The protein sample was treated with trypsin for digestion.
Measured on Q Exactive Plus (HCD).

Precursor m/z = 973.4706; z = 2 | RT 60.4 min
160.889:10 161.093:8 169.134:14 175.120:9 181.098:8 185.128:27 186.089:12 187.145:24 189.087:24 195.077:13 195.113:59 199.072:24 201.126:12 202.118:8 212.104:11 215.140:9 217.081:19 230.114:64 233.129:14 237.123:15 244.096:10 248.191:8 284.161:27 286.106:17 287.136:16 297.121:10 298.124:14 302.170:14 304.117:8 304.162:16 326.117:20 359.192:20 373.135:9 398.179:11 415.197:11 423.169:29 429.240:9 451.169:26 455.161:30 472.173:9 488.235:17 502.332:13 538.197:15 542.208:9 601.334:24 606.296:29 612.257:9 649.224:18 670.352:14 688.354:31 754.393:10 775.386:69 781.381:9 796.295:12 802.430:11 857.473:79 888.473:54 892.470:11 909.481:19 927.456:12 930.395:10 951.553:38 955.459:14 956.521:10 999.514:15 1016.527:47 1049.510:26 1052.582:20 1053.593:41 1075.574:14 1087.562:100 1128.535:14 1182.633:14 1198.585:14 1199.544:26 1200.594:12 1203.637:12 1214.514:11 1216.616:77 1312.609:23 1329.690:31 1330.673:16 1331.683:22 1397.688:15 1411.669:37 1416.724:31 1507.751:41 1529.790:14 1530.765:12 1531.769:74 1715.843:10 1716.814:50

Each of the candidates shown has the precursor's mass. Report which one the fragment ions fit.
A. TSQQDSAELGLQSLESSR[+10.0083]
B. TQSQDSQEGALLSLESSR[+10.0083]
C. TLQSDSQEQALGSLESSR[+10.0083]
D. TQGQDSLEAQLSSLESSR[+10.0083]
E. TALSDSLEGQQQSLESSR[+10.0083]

It is D, TQGQDSLEAQLSSLESSR[+10.0083]. Matched b and y fragment ions: 5 for A, 6 for B, 5 for C, 16 for D and 4 for E.

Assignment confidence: 0.99
Marked peaks: 185.128 [y1]; 359.192 [y3]; 488.235 [y4]; 688.354 [y6]; 775.386 [y7]; 888.473 [y8]; 1016.527 [y9]; 1087.562 [y10]; 1216.616 [y11]; 1329.690 [y12]; 1416.724 [y13]; 1531.769 [y14]; 1716.814 [y16]; 230.114 [b2]; 287.136 [b3]; 415.197 [b4]; 999.514 [y9-17]; 1198.585 [y11-18]; 212.104 [b2-18]; 202.118 [a2]; 286.106 [int ESS-18]; 304.117 [int ESS]